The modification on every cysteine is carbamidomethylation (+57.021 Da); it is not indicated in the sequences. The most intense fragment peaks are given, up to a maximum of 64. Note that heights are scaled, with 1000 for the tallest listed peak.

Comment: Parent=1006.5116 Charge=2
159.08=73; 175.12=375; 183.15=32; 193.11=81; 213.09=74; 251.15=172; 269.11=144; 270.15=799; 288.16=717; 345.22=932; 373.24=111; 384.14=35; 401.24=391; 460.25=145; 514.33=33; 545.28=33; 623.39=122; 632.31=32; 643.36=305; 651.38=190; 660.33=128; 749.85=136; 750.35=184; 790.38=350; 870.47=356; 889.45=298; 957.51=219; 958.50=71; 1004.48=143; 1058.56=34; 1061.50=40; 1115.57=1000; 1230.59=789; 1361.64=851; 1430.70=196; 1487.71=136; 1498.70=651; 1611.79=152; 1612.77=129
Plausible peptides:
1) SSLLLHMDGTSPIAEDIGR - 99%
Modifications: none
Molecular formula: C85H142N24O30S
Calculated mass: 2011.0044 Da
Error: +2.1 ppm
Matched intensity: 82%
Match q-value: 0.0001
Peak assignments: internal-GT = 159.08 | y1 = 175.12 | internal-LH = 251.15 | internal-HM = 269.11 | b3-H2O = 270.15 | b3 = 288.16 | y3 = 345.22 | a4 = 373.24 | internal-HMD = 384.14 | b4 = 401.24 | y4 = 460.25 | b5 = 514.33 | a6 = 623.39 | b6 = 651.38 | y6 = 660.33 | y14++ = 749.85 | y14++ isotope = 750.35 | y8 = 870.47 | y9 = 957.51 | y10 = 1058.56 | y11 = 1115.57 | y12 = 1230.59 | y13 = 1361.64 | y14 = 1498.70 | y15 = 1611.79

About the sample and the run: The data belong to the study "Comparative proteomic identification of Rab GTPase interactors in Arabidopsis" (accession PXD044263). The sample comes from Arabidopsis thaliana. Conditions of this sample: strain: Col-0; material: roots; treatment: naphthyl acetic acid; dose: 5 µM; time: 3 days after treatment (17 days growth); medium: 0.3x Murashige and Skoog, 1% sucrose, liquid; extract: anti-GFP co-immunoprecipitation of crosslinked microsomes. Peptides were produced with trypsin as the protease. What were the spectra measured on? Q Exactive.